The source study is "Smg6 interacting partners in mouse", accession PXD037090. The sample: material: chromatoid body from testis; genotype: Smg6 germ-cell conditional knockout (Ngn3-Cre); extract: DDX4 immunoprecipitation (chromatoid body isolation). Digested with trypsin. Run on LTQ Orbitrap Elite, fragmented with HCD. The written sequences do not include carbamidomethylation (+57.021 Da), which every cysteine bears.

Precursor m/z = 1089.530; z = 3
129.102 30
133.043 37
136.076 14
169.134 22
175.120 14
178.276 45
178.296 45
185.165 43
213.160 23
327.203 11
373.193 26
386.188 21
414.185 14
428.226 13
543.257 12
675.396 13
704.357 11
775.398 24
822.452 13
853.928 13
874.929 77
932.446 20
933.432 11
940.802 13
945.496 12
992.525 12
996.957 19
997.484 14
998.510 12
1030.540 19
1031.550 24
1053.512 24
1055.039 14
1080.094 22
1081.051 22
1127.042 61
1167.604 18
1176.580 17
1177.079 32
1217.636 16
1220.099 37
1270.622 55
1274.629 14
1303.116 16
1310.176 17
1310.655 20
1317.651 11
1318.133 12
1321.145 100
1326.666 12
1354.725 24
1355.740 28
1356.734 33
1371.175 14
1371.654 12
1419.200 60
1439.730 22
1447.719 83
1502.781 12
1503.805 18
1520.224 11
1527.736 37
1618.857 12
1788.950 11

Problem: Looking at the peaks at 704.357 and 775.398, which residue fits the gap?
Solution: For a gap of 71.041, the match is alanine (A), with residue mass 71.037.

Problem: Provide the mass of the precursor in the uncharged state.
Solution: The m/z less the proton mass (1.00728), all multiplied by 3, is 3265.568 Da.

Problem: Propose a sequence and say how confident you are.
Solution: VLCGPVTTSVFLEDCRDCVLAVACQQLR, very high

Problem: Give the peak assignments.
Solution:
y(22)++ 1321.145
y(25)++ 1447.719
y(14)++ 874.929
y(18)++ 1127.042
y(24)++ 1419.200
y(21)++ 1270.622
a(2) 185.165
imm. C(cam) 133.043
y(20)++ 1220.099
y(26)++ 1527.736
y(19)++ 13C 1177.079
b(3) 373.193
y(6) 775.398
y(17)++ 1053.512
b(2) 213.160
y(15)++ 932.446
y(16)++ 996.957
y(19)++ 1176.580
CGPV internal 414.185
y(1) 175.120
y(8) 945.496
y(5) 704.357

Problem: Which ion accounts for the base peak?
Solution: The signal at m/z 1321.145 is annotated y(22)++: the last 22 residues (TTSVFLEDCRDCVLAVACQQLR), charge 2+.

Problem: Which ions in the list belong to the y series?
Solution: y1, y5, y6, y8, y14, y15, y16, y17, y18, y19, y20, y21, y22, y24, y25 and y26.